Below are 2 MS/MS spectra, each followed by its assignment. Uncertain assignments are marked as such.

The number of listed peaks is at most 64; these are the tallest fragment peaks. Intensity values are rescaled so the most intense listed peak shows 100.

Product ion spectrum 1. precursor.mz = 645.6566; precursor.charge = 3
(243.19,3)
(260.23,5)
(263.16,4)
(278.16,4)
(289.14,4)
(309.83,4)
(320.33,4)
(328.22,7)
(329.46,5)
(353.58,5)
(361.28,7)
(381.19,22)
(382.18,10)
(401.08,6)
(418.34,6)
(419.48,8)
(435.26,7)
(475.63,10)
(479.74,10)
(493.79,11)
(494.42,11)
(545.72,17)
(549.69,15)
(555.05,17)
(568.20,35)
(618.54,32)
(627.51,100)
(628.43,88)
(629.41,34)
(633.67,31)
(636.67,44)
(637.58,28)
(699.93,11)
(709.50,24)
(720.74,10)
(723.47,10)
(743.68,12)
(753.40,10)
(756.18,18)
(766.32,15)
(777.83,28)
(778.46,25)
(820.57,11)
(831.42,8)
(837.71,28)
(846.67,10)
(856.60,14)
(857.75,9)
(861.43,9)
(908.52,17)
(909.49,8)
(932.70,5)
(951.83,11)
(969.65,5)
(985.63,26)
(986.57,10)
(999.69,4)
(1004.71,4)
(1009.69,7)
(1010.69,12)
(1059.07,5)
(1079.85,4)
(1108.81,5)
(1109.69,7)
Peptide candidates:
- (+26)-TMQNLEIELQSQLSM(ox)K (0.35)
Observed mass: 1933.948 Da
Peak identities: 381.19 (y(3)), 419.48 (y(7)^2+), 494.42 (y(4)), 709.50 (y(6)), 820.57 (y(7)-NH3), 856.60 (b(7)), 857.75 (b(7) isotope), 932.70 (y(8)-H2O), 985.63 (b(8)), 986.57 (b(8) isotope)

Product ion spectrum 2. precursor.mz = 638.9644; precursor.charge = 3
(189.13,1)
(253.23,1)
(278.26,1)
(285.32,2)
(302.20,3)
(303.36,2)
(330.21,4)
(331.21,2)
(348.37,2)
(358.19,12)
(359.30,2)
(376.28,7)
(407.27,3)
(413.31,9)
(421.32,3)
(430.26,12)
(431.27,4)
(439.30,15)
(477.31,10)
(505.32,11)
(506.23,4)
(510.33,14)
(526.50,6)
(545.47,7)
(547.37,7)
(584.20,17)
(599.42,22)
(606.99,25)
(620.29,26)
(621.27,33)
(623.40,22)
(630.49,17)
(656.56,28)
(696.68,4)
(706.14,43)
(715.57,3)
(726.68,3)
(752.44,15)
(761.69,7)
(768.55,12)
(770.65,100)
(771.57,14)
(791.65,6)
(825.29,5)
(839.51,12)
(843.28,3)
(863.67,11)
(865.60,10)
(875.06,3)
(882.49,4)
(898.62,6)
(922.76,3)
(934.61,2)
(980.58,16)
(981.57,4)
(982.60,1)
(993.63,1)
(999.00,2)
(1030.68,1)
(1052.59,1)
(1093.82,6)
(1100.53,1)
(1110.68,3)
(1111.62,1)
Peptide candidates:
- (ac)-FWEVVC(cam)AEHGIDPTGR (0.80)
Observed mass: 1913.871 Da
Peak identities: 348.37 (a(2)), 358.19 (b(2)-H2O or y(7)^2+), 376.28 (b(2)), 413.31 (y(4)-NH3), 430.26 (y(4)), 431.27 (y(4) isotope), 477.31 (a(3)), 505.32 (b(3)), 506.23 (b(3) isotope), 545.47 (y(5)), 606.99 (y(11)^2+), 620.29 (b(10)-H2O^2+), 656.56 (y(12)^2+), 706.14 (y(13)^2+), 715.57 (y(7)), 770.65 (y(14)^2+), 863.67 (y(15)^2+), 1052.59 (y(10))

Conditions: Taxonomy: Arabidopsis thaliana. Protein cleavage by trypsin. Mass spectrometer: LTQ Orbitrap Velos. Fragment tolerance: 0.5 m/z.